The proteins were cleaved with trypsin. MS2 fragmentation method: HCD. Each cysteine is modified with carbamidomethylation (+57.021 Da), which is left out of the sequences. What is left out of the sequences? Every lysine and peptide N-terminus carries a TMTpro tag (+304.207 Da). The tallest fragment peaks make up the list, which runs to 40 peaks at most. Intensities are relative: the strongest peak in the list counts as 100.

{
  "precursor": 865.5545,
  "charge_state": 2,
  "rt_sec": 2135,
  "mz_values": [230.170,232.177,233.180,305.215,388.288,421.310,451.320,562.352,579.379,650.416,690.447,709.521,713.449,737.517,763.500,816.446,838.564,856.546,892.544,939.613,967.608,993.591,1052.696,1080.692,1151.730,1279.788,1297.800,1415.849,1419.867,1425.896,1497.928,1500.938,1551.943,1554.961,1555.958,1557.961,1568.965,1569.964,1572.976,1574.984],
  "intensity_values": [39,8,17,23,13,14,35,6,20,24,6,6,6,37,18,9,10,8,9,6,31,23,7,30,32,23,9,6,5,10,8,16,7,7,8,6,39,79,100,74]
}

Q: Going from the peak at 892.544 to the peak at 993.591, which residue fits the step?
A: Spacing 101.047 -> threonine (T), residue mass 101.048.

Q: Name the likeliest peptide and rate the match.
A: KTELAQK (0.99)

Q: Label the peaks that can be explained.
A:
451.320,y(1)
579.379,y(2)
650.416,y(3)
763.500,y(4)
892.544,y(5)
993.591,y(6)
737.517,b(1)
838.564,b(2)
967.608,b(3)
1080.692,b(4)
1151.730,b(5)
1279.788,b(6)
562.352,y(2)-NH3
709.521,a(1)
939.613,a(3)
1052.696,a(4)
856.546,precursor-H2O++
305.215,whole tag